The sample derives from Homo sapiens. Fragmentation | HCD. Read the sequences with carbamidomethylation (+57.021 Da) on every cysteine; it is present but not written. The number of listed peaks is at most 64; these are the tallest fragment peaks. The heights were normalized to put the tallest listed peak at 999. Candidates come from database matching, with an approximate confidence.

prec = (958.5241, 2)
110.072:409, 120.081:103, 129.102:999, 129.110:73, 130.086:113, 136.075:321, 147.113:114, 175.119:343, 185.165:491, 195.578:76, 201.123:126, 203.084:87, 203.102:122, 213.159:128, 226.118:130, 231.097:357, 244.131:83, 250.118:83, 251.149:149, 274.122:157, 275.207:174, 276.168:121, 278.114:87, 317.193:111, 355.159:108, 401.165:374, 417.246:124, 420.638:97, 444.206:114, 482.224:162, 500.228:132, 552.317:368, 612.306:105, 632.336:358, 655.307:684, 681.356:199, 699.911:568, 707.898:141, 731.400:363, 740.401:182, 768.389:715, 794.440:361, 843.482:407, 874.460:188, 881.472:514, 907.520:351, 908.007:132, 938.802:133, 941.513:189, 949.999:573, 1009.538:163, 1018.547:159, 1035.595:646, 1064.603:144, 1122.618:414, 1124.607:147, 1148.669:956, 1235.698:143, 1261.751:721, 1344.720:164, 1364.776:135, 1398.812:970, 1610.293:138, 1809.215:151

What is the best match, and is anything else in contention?
TESTVHLIQLLENYKK - 99%

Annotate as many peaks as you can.
110.072 [imm(H)] | 129.102 [y(1)-18] | 130.086 [y(1)-17] | 136.075 [imm(Y)] | 147.113 [y(1)] | 201.123 [int. TV] | 203.102 [a(2)] | 231.097 [b(2)] | 250.118 [int. NY-28] | 251.149 [int. HL] | 275.207 [y(2)] | 278.114 [int. NY] | 401.165 [b(4)-18] | 552.317 [y(4)] | 655.307 [b(6)] | 681.356 [y(5)] | 699.911 [y(11)^2] | 768.389 [b(7)] | 794.440 [y(6)] | 843.482 [y(14)^2] | 881.472 [b(8)] | 907.520 [y(7)] | 908.007 [y(15)^2] | 1009.538 [b(9)] | 1018.547 [y(8)-17] | 1035.595 [y(8)] | 1122.618 [b(10)] | 1148.669 [y(9)] | 1235.698 [b(11)] | 1261.751 [y(10)] | 1398.812 [y(11)]

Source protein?
Tripartite motif-containing protein 16-like protein (TRIM16L, Q309B1), residues 99 to 114 (not unique: other genes encoding it, 1).

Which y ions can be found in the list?
y1, y2, y4, y5, y6, y7, y8, y9, y10, y11, y14 and y15.

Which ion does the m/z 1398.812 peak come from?
Assignment for m/z 1398.812: y(11), i.e. the last 11 residues (HLIQLLENYKK), charge 1+.

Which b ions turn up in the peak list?
b2, b6, b7, b8, b9, b10 and b11.